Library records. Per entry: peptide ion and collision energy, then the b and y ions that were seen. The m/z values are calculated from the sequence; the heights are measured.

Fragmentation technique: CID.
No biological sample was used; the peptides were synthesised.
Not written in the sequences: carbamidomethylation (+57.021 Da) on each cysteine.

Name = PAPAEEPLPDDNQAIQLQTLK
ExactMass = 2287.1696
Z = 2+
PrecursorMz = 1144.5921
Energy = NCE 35
# m/z, Abund, annotation
361.2445, 200, y3
466.2296, 400, b5
489.3031, 200, y4
595.2722, 1500, b6
602.3872, 400, y5
692.3250, 100, b7
730.4457, 1100, y6
742.3912, 500, y13^2
805.4091, 1899, b8
843.5298, 600, y7
847.4596, 800, y15^2
902.4618, 200, b9
911.9809, 300, y16^2
914.5670, 600, y8
976.5022, 200, y17^2
1017.4888, 600, b10
1042.6255, 300, y9
1060.5471, 10000, y19^2
1096.0657, 400, y20^2
1132.5157, 600, b11
1156.6685, 1200, y10
1246.5586, 100, b12
1271.6954, 1100, y11
1374.6172, 300, b13
1386.7223, 200, y12
1445.6543, 200, b14
1483.7751, 5098, y13
1558.7384, 700, b15
1596.8591, 300, y14
1686.7970, 300, b16
1693.9119, 4299, y15
1799.8810, 200, b17
1822.9545, 400, y16
1927.9396, 200, b18
1951.9971, 200, y17
//

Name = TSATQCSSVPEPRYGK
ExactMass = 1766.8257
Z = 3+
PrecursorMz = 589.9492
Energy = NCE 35
# m/z, Abund, annotation
189.0870, 500, b2
260.1241, 100, b3
310.6794, 300, y5^2
361.1718, 200, b4
423.7271, 2500, y7^2
473.2613, 400, y8^2
489.2303, 400, b5
516.7773, 300, y9^2
560.2933, 700, y10^2
620.3515, 900, y5
640.3086, 2200, y11^2
704.3379, 2100, y12^2
754.8618, 5000, y13^2
782.8566, 300, b14^2
790.3803, 10000, y14^2
823.3251, 200, b8
833.8963, 1200, y15^2
846.4468, 1899, y7
922.3935, 300, b9
//

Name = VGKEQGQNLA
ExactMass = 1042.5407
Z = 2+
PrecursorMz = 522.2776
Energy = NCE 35
# m/z, Abund, annotation
203.1390, 500, y2
285.1921, 600, b3
300.1610, 400, b6^2
317.1819, 400, y3
364.1903, 300, b7^2
414.2347, 2100, b4
421.2118, 1200, b8^2
444.2327, 700, y8^2
445.2405, 600, y4
472.7434, 1000, y9^2
477.7538, 10000, b9^2
502.2620, 1801, y5
542.2933, 2200, b5
599.3148, 800, b6
630.3206, 900, y6
727.3734, 2300, b7
759.3632, 500, y7
841.4163, 1600, b8
887.4581, 500, y8
944.4796, 600, y9
//